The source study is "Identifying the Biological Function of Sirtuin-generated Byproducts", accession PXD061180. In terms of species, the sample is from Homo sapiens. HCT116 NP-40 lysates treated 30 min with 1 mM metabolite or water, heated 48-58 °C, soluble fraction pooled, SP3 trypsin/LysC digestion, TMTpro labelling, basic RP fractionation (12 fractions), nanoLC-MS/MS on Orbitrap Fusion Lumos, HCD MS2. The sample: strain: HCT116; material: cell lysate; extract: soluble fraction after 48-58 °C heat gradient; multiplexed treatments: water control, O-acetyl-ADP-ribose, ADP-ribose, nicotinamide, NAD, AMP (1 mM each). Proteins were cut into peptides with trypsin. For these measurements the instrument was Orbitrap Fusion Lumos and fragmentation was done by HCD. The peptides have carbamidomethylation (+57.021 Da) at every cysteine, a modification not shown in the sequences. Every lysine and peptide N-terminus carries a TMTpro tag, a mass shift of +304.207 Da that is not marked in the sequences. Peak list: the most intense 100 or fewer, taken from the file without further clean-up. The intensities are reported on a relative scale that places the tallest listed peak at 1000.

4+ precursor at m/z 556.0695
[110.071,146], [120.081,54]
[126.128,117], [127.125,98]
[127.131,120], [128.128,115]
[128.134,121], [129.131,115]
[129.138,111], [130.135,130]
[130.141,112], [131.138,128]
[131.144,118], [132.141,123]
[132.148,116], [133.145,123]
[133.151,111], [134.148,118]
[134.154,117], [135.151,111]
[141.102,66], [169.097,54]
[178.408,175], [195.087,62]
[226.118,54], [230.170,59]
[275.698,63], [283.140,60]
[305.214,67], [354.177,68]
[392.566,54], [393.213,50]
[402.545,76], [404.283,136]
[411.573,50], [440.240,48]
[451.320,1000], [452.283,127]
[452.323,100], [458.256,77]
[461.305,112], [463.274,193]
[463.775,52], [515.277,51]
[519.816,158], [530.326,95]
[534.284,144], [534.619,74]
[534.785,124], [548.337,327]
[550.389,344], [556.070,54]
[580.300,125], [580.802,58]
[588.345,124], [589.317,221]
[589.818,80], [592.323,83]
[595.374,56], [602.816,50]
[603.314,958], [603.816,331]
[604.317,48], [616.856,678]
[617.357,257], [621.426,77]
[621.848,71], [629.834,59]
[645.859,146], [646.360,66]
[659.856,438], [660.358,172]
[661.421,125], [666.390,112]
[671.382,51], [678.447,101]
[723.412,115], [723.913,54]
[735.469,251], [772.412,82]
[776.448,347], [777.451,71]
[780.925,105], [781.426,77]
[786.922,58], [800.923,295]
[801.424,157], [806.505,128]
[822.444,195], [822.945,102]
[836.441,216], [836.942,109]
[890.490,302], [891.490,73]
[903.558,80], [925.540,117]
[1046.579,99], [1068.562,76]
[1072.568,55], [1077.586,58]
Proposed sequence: no peptide assigned